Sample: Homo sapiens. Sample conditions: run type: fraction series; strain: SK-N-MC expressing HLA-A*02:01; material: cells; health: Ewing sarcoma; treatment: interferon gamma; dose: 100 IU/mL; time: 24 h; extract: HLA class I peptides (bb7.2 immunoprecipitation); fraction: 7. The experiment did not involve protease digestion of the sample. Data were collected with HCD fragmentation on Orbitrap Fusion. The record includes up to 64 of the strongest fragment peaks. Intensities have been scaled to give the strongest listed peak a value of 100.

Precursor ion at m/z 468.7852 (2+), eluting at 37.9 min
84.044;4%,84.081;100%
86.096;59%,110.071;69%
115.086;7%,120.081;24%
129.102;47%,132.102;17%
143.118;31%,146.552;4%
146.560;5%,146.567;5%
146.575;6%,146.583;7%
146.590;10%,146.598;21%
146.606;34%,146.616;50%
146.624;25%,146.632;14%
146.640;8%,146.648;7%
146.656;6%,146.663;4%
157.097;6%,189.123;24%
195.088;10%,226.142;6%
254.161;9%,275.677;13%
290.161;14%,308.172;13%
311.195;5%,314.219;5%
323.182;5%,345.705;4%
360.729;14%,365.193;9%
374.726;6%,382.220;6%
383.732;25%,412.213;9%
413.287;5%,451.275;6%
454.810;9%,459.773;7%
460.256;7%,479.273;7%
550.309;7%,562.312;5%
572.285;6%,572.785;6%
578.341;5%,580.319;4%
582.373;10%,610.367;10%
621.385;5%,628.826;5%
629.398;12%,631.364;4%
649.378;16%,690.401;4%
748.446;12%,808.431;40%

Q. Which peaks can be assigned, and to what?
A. y1 132.102; y2 189.123; y7 629.398; y8++ 383.732; b3 308.172; b4 365.193; b6 550.309; b7 649.378; b8 748.446; b8++ 374.726; b3-H2O 290.161; b7-H2O 631.364; a2 143.118; a7 621.385; internal HGK 323.182; imm. K-NH3 84.081; imm. L/I 86.096; imm. H 110.071

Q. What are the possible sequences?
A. GLHGKGVVGL, 99%

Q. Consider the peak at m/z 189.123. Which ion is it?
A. m/z 189.123 corresponds to y2, i.e. the last 2 residues (GL), charge 1+.

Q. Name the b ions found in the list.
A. b3, b4, b6, b7 and b8.